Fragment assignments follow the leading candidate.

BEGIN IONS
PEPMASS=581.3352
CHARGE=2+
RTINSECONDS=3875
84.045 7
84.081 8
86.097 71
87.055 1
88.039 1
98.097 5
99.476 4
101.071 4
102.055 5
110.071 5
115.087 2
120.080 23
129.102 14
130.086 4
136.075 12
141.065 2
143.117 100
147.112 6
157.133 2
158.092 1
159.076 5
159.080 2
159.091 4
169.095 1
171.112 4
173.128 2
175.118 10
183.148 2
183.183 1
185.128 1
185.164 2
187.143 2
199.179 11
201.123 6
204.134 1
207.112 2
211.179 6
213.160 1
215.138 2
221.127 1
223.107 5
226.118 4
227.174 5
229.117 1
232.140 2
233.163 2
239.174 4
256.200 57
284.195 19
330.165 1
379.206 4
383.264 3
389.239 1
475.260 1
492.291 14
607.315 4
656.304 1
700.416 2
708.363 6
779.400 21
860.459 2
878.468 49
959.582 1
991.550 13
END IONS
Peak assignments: 175.118 -> y1 | 232.140 -> y2 | 379.206 -> y3 | 492.291 -> y4 | 607.315 -> y5 | 708.363 -> y6 | 779.400 -> y7 | 878.468 -> y8 | 991.550 -> y9 | 171.112 -> b1 | 284.195 -> b2 | 383.264 -> b3 | 158.092 -> y1-NH3 | 475.260 -> y4-NH3 | 860.459 -> y8-H2O | 143.117 -> a1 | 256.200 -> a2 | 185.164 -> int. LV-CO | 201.123 -> int. DL-CO | 213.160 -> int. LV | 229.117 -> int. DL | 330.165 -> int. TDL | 86.097 -> Imm-L/I | 88.039 -> Imm-D | 120.080 -> Imm-F
First choice: [+57.0215]-ILVATDLFGR (85%)
Elemental formula: C53H88N14O15
Calculated mass: 1160.6554 Da
Precursor mass error: +0.4 ppm
Species: Phaeodactylum tricornutum
Precursor neutral mass: 1160.656 Da

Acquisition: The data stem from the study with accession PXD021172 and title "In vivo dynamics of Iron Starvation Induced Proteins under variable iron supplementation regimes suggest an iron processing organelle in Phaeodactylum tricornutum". In terms of species, the sample is from Phaeodactylum tricornutum. The proteins had been digested by trypsin. The spectra were recorded on Q Exactive Plus.